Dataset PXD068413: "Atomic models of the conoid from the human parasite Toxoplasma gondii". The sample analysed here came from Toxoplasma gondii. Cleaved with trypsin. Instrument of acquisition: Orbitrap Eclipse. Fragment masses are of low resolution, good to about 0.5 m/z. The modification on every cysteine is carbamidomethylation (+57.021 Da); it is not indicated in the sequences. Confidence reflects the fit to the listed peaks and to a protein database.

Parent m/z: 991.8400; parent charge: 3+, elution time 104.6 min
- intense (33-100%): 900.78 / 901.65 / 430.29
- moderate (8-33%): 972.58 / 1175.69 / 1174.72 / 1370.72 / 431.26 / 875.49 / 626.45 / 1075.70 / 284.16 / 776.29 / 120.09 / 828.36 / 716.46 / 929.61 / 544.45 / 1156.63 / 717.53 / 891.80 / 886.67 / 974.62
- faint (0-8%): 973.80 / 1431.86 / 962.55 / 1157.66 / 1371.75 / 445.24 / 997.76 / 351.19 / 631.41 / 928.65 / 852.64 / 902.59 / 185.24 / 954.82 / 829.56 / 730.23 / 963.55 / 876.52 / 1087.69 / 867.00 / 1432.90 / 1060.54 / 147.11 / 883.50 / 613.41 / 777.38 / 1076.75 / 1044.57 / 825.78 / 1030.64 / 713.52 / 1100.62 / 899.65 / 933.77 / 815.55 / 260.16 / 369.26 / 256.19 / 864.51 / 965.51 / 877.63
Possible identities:
1) VLSPFSPEAFVPPSSPSFQASTSPVPWK | good, 90%
Modified residues: none
Precursor error: +0.7 ppm
Share of listed intensity explained: 49%
Protein: Uncharacterized protein (TGME49_319900, S8F9P9)
Location: 2181-2208
Organism: Toxoplasma gondii
Measured neutral mass: 2972.498 Da
Ion assignments: 147.11 (y_1) | 430.29 (y_3) | 626.45 (y_5) | 713.52 (y_6) | 972.58 (y_9) | 1100.62 (y_10) | 1431.86 (y_13) | 716.46 (y_13²⁺) | 900.78 (y_17²⁺) | 544.45 (b_5) | 631.41 (b_6) | 1075.70 (b_10) | 883.50 (y_8-H2O) | 891.80 (y_17-H2O²⁺) | 613.41 (b_6-H2O) | 1156.63 (b_11-H2O) | 185.24 (a_2) | 1174.72 (b_11 or b_23²⁺) | 120.09 (Imm-F) | 431.26 (y_3 M+1) | 1076.75 (b_10 M+1) | 1157.66 (b_11-H2O M+1) | 1432.90 (y_13 M+1)